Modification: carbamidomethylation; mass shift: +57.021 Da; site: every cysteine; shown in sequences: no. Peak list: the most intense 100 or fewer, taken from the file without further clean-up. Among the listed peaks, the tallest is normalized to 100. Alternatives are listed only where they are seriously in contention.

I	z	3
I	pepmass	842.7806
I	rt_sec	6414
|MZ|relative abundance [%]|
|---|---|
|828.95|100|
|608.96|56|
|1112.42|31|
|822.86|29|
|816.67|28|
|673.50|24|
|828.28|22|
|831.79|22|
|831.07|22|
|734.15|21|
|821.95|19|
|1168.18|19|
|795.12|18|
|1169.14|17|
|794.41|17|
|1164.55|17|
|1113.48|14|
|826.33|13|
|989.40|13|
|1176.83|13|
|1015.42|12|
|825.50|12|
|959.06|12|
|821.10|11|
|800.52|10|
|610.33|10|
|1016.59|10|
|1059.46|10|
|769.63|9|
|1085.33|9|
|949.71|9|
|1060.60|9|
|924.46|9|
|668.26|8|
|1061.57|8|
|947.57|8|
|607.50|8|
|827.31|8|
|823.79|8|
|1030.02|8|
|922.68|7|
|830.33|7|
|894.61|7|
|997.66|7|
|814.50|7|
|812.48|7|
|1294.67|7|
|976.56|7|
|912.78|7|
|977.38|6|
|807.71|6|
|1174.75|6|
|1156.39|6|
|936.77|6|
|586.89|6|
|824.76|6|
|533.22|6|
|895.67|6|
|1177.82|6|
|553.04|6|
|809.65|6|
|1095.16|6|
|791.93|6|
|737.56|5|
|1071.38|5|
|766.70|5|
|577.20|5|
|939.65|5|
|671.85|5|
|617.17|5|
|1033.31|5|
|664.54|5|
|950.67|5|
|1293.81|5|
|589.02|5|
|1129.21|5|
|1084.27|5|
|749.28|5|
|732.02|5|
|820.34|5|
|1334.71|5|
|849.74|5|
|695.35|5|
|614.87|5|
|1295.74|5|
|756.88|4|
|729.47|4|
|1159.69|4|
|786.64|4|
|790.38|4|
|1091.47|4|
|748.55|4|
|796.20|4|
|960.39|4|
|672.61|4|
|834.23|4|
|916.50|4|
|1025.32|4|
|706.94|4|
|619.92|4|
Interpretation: [+43.0058]-RANLLQAEIEELRATLEQTER
Confidence: 0.75
Close rivals: none
Peak assignments:
- 608.96: y10++
- 1112.42: b19++
- 673.50: y11++
- 794.41: y13++
- 1164.55: y20++ or b10-NH3+
- 826.33: b14++
- 1176.83: b20++
- 1015.42: y17++
- 949.71: y16-H2O++
- 947.57: y8+
- 533.22: y4+

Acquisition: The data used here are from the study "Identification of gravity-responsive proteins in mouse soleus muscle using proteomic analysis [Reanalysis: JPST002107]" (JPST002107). Source organism: Mus musculus. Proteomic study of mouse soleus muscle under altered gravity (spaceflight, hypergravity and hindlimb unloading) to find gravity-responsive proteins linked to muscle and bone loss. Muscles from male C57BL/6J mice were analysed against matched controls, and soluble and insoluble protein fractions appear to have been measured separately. Recorded for this sample: strain: C57BL/6J; material: soleus muscle; treatment: hindlimb unloading. Digestion protease: trypsin. MS used: LTQ Orbitrap Elite. Low-resolution MS/MS; allow 0.5 m/z on fragment masses.